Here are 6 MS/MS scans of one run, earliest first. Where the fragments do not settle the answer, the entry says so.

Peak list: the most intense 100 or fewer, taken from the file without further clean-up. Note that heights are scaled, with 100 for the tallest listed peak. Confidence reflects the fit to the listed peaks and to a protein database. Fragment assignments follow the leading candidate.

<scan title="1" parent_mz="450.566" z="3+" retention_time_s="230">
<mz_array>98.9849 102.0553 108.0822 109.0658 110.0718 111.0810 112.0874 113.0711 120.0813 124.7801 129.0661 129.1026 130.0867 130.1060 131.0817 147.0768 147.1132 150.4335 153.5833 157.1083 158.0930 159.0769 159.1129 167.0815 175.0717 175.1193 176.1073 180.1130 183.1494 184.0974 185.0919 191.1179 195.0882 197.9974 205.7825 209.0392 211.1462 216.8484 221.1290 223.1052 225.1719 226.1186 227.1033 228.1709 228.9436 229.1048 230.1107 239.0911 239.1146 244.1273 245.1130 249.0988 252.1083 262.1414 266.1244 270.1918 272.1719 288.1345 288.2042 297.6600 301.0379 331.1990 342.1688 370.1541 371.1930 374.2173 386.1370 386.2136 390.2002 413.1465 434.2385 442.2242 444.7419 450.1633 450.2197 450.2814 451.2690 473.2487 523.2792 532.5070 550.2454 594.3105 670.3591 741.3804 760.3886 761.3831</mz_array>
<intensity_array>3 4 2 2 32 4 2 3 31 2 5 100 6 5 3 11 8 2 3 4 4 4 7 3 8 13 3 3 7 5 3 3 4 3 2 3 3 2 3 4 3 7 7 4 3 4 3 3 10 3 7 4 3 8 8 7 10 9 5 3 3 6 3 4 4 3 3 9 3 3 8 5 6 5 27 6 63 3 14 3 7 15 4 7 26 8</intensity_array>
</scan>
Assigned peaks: -
Peptide matches: no peptide assigned

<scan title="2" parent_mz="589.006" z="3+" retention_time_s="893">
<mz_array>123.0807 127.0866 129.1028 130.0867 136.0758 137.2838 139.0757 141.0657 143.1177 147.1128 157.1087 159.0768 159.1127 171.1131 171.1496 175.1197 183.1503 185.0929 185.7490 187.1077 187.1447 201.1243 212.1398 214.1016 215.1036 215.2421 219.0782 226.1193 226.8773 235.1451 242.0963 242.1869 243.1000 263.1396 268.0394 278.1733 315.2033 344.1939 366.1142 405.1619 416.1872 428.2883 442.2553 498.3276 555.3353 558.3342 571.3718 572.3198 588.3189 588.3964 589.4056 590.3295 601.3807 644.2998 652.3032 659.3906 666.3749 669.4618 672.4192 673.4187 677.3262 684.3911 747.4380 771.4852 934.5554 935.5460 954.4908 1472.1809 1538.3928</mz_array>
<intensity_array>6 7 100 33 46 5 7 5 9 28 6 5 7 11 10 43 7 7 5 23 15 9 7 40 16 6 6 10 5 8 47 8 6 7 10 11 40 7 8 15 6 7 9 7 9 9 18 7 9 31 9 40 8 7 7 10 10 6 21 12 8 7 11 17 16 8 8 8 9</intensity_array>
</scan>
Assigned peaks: -
Peptide matches: no confident match

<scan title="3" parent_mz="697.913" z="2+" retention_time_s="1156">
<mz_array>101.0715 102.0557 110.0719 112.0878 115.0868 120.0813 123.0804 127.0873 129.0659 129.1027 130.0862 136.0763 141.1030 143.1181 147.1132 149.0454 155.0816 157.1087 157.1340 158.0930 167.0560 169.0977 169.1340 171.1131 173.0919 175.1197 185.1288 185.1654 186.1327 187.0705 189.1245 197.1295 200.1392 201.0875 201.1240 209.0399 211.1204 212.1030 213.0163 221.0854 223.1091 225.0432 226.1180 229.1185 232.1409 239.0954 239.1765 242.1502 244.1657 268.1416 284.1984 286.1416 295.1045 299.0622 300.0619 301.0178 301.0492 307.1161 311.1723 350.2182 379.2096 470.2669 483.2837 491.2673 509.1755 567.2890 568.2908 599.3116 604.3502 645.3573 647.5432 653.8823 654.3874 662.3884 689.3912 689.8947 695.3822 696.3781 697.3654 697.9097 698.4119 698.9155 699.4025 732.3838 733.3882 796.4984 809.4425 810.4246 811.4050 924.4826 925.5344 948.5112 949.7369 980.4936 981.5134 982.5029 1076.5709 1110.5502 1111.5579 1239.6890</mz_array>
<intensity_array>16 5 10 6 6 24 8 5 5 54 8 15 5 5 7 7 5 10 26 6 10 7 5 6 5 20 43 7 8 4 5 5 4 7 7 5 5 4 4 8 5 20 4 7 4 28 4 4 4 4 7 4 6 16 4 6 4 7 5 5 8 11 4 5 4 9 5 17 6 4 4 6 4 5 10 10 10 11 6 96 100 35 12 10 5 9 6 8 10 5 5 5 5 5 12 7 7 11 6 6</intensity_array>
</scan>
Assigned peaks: -
Peptide matches: unknown

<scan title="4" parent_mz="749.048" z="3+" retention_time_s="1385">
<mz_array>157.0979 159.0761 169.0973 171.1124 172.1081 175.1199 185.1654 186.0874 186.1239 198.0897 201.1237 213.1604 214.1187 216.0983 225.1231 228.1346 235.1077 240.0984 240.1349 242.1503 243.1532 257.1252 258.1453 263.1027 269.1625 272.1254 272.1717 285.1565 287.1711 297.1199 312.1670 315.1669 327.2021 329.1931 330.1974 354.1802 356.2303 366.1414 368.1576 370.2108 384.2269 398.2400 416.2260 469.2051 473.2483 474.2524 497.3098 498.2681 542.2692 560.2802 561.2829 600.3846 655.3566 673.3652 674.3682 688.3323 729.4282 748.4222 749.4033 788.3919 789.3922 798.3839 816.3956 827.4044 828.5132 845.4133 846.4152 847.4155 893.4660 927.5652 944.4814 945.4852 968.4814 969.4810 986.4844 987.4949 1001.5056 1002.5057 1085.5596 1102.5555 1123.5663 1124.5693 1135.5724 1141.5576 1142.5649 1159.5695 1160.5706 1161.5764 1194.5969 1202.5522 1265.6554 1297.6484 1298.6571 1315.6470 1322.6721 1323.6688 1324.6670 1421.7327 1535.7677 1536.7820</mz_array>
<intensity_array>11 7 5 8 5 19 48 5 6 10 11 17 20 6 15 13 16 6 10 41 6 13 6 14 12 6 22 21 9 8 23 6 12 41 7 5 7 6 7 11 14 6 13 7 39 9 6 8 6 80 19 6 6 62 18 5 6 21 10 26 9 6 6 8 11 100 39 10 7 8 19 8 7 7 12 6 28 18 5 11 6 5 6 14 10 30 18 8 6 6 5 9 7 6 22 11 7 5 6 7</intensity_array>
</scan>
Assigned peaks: -
Peptide matches: no confident match
Part of the spectrum fits: IVGGVAVINVGAATETEMKEKK [z=3] - b2 213.1604, b4 327.2021, b6 497.3098, y9 1123.5663, y10 1194.5969, y13 1421.7327, y14 1535.7677

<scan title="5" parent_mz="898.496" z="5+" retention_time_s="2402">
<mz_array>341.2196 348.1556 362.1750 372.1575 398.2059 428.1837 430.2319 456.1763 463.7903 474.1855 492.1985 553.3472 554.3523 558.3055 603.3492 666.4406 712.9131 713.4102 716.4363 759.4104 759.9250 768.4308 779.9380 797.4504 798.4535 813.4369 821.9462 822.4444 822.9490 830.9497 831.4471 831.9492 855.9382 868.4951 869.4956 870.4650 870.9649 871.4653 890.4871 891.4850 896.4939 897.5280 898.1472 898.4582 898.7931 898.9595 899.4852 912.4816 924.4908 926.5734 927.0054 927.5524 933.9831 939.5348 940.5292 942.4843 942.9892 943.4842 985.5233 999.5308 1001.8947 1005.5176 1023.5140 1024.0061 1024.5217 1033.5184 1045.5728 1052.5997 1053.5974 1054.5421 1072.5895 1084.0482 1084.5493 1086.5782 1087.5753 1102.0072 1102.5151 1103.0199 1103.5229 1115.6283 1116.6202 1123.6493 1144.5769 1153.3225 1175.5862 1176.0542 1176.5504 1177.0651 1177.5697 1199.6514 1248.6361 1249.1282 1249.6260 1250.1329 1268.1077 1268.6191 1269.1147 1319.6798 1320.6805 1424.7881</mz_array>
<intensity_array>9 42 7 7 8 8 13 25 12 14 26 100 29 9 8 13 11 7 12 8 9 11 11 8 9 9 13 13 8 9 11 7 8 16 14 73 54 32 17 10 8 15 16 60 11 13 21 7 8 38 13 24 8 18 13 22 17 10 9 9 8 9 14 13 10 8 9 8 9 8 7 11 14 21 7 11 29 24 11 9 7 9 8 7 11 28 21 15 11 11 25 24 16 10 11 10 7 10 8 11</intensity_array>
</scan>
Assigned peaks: -
Peptide matches: no reliable match

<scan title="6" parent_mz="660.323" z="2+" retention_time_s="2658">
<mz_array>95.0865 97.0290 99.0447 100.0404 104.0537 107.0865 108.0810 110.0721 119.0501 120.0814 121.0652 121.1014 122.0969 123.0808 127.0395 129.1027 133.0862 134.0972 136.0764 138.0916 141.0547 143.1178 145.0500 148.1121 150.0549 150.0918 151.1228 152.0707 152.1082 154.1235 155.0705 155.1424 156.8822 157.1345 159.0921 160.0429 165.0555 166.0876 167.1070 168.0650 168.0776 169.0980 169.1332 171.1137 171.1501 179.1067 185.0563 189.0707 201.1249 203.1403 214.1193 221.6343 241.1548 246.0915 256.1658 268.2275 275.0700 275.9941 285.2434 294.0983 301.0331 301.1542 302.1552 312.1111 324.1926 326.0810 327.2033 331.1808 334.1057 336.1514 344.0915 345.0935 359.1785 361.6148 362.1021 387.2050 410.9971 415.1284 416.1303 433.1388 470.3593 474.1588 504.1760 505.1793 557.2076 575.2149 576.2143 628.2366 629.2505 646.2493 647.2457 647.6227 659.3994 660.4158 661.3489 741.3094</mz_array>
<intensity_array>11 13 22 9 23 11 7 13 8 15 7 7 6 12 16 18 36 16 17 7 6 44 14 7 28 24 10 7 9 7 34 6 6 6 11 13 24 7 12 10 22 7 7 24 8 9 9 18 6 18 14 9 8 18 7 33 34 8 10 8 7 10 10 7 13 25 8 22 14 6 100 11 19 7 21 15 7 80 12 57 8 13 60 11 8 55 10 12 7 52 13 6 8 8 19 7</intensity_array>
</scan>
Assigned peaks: -
Peptide matches: none found

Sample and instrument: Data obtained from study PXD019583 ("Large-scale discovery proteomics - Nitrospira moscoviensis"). Biological source: Nitrospira moscoviensis. The sample: strain: M-1; genome: NZ_CP011801.1; material: cells; medium: NOB mineral salts medium with nitrite; setting: membrane bioreactor, steady state; extract: membrane protein fraction (DDM solubilised). Digestion was done with trypsin. Instrument of acquisition: Q Exactive.